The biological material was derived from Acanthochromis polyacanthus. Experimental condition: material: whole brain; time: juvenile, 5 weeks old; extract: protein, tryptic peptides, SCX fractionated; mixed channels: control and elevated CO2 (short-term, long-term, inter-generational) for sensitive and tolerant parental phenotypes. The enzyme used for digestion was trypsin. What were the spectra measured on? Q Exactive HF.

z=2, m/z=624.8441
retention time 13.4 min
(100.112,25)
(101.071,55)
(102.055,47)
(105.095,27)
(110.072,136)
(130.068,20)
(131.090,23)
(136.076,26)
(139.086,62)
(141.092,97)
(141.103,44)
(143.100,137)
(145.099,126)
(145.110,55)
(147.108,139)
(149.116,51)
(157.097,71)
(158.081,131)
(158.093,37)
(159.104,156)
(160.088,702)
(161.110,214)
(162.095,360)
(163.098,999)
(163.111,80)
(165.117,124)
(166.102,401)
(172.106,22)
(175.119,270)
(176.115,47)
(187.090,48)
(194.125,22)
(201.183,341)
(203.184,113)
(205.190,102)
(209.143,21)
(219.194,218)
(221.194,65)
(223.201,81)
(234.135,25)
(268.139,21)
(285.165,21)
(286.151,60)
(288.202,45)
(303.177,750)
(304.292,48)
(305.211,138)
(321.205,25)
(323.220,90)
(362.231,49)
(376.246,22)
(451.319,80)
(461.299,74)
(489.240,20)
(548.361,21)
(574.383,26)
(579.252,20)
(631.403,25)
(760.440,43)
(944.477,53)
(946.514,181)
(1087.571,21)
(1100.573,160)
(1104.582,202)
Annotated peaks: y1 +R at 175.119 | y2 +Q at 303.177 | y4 +AD at 489.240 | b1 +(itraq8)-G at 362.231 | b2 +V at 461.299 | b3 +L at 574.383 | b4 +G at 631.403 | b5 +E at 760.440 | b7 +AD at 946.514 | y1-NH3 at 158.093 | y2-H2O at 285.165 | y2-NH3 at 286.151 | immonium Q at 101.071 | immonium E at 102.055 | tag ion at 305.211
Putative peptide: (itraq8)-GVLGEADQR 99%
Calculated monoisotopic mass: 1247.6777 Da
Mass error: -3.2 ppm
Share of listed intensity explained: 23%
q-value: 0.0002
Order taken from the database: A6-D7